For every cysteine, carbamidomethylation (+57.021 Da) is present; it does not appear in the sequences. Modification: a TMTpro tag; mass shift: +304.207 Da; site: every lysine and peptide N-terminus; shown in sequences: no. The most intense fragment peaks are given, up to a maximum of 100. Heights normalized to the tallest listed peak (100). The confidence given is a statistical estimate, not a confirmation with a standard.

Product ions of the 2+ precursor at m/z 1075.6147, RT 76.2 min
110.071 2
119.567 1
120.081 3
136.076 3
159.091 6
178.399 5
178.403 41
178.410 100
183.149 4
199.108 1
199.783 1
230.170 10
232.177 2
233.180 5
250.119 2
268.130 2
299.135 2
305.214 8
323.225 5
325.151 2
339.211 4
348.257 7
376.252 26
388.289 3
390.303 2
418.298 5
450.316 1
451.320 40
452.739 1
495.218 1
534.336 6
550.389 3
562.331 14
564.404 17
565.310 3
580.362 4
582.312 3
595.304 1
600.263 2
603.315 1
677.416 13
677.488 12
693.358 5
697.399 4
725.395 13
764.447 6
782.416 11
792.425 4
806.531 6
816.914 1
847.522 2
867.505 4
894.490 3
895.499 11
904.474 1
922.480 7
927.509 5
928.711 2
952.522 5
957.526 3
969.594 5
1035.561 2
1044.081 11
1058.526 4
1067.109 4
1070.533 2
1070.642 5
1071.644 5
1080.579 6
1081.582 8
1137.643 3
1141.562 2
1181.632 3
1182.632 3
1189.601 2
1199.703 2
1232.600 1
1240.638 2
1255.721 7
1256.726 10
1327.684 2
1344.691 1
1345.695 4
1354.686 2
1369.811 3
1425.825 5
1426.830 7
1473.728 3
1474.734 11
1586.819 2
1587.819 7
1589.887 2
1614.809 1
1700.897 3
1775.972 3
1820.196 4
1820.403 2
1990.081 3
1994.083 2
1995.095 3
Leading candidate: AWYGLGQTYEILK (firm)
Mass error: +3.7 ppm; Matched intensity: 42%; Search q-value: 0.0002; Taxon: Homo sapiens; Measured neutral mass: 2149.215 Da
Assigned peaks:
mz,ion
451.32,y(1) +K
564.40,y(2) +L
677.49,y(3) +I
806.53,y(4) +E
969.59,y(5) +Y
1070.64,y(6) +T
1255.72,y(8) +GQ
1425.83,y(10) +GL
376.25,b(1) +A
562.33,b(2) +W
725.40,b(3) +Y
782.42,b(4) +G
895.50,b(5) +L
952.52,b(6) +G
1080.58,b(7) +Q
1181.63,b(8) +T
1344.69,b(9) +Y
1473.73,b(10) +E
1586.82,b(11) +I
348.26,a(1)
534.34,a(2)
697.40,a(3)
867.51,a(5)
136.08,Imm-Y
159.09,Imm-W
305.21,tag ion
1071.64,y(6) M+1
1081.58,b(7) M+1
1182.63,b(8) M+1
1256.73,y(8) M+1
1426.83,y(10) M+1

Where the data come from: Source organism: Homo sapiens. The study tests whether degrading MDM2 (KTX-049, KT-253) activates p53 more potently than inhibiting it (DS-3032) in Merkel cell carcinoma. In this dataset, virus-positive MCC cell lines MKL-1 and WaGa were treated in triplicate with DMSO, KTX-049 or DS-3032 for 1 or 24 h. Their proteomes were profiled by TMT multiplexing, with each run being one fraction of a cell-line plex. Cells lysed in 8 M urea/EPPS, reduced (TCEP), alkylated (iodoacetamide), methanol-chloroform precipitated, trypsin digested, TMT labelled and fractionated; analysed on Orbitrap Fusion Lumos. Digestion was done with trypsin. Which instrument and fragmentation? Orbitrap Fusion Lumos and HCD.